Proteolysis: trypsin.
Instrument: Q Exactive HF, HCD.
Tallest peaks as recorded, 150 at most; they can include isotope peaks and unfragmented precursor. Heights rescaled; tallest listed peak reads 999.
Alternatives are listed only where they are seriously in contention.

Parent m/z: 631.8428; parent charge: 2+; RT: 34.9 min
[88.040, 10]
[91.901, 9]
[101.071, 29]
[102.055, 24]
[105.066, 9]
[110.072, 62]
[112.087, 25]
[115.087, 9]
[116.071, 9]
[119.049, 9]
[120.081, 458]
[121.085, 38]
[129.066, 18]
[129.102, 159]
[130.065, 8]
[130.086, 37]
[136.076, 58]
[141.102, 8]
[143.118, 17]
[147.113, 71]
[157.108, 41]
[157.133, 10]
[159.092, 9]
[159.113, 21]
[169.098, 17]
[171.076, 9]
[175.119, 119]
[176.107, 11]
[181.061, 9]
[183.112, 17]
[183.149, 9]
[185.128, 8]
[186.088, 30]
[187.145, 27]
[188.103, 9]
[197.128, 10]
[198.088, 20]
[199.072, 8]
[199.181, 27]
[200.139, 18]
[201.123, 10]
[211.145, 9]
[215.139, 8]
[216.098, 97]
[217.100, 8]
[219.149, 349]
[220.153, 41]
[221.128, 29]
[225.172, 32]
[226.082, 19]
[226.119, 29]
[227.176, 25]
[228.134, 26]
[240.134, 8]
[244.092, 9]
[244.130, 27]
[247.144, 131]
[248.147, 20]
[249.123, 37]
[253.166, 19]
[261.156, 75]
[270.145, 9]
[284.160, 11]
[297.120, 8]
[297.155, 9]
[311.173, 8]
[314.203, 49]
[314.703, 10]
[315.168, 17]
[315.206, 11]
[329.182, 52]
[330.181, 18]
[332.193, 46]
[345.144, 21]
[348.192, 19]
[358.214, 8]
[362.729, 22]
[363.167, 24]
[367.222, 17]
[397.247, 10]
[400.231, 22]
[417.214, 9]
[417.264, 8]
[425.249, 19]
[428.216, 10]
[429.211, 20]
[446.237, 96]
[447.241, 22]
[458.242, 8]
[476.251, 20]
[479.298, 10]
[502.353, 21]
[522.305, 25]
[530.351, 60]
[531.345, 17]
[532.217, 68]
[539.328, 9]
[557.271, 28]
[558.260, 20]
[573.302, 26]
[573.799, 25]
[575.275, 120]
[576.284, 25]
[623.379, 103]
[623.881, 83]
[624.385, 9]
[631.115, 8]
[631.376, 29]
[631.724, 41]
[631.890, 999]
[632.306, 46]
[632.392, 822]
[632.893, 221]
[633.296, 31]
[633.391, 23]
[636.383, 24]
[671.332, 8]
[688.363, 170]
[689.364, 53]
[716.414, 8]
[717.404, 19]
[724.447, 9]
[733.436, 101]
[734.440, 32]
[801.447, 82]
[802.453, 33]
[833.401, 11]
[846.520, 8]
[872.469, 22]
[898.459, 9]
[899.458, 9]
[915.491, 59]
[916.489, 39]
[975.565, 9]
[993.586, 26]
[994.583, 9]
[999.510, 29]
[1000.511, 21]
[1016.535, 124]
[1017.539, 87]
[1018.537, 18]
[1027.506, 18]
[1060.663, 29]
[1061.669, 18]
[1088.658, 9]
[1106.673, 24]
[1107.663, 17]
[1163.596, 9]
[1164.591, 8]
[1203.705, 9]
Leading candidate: VFTNLLENANK
P(correct): 99%
PTMs: none
Molecular formula: C56H91N15O18
Calculated mass: 1261.6667 Da
Share of listed intensity explained: 43%
Backbone bonds with an ion: 10 of 10
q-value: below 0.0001
Measured neutral mass: 1261.671 Da
Stretches of unproven order: none
Peaks accounted for: y1 147.11 | y2 261.16 | y3 332.19 | y4 446.24 | y5 575.28 | y6 688.36 | y7 801.45 | y8 915.49 | y9 1016.54 | y10 1163.60 | b2 247.14 | b3 348.19 | y1-H2O 129.10 | y1-NH3 130.09 | y2-NH3 244.13 | y3-NH3 315.17 | y4-NH3 429.21 | y5-H2O 557.27 | y6-NH3 671.33 | y8-NH3 898.46 | y9-NH3 999.51 | y10-H2O++ 573.30 | b3-H2O 330.18 | a2 219.15 | int NA 186.09 | int TN-CO 188.10 | int TN-H2O 198.09 | int LL-CO 199.18 | int NL-CO 200.14 | int TN 216.10 | int FT-CO 221.13 | int EN-H2O 226.08 | int LL 227.18 | int NL 228.13 | int EN 244.09 | int FT 249.12 | int TNL-H2O 311.17 | int TNL 329.18 | int FTN 363.17 | int LENA 428.22 | int FTNL 476.25 | E immonium 102.06 | F immonium 120.08 | F immonium isotope 121.09 | int TN isotope 217.10 | a2 isotope 220.15 | b2 isotope 248.15 | y4 isotope 447.24 | y10-H2O++ isotope 573.80 | y6 isotope 689.36 | y7 isotope 802.45 | y8-NH3 isotope 899.46 | y8 isotope 916.49 | y9-NH3 isotope 1000.51 | y9 isotope 1017.54 | y9 2nd isotope 1018.54 | y10 isotope 1164.59